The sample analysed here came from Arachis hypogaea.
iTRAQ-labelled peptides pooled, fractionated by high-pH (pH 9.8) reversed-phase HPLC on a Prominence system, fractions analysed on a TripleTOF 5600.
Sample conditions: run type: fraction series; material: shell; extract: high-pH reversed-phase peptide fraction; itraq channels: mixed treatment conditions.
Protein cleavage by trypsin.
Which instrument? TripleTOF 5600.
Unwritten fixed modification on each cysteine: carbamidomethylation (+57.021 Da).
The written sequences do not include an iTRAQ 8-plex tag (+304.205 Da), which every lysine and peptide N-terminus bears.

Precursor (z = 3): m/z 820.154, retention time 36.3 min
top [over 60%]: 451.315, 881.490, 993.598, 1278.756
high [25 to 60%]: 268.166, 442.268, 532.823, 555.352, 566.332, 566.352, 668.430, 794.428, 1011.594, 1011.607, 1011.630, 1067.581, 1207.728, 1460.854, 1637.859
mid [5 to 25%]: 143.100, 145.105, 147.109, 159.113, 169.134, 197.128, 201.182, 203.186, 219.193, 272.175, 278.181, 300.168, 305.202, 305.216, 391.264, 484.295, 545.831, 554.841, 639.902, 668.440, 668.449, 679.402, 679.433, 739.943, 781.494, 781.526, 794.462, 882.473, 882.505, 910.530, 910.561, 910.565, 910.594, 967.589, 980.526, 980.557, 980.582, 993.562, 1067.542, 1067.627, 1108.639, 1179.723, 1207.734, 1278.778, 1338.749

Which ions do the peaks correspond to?
169.134	internal PV-CO
197.128	internal PV
268.166	internal PVA
278.181	b2++
391.264	b4++
442.268	b1+
451.315	y1+
545.831	b7-H2O++
554.841	b7++
555.352	b2+
566.352	y2+
639.902	b9++
668.440	b3+
679.433	y3+
739.943	b11++
781.526	b4+
794.462	y4+
881.490	y5+
910.565	b5+
980.557	y6+
993.598	b6-H2O+
1011.607	b6+
1067.581	y7+
1207.734	b8+
1278.778	b9+
1460.854	b11-H2O+

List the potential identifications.
HILLETPVALSVSDLDK
Confidence in the match: 0.99

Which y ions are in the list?
y1, y2, y3, y4, y5, y6 and y7.

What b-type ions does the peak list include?
b1, b2, b3, b4, b5, b6, b7, b8, b9 and b11.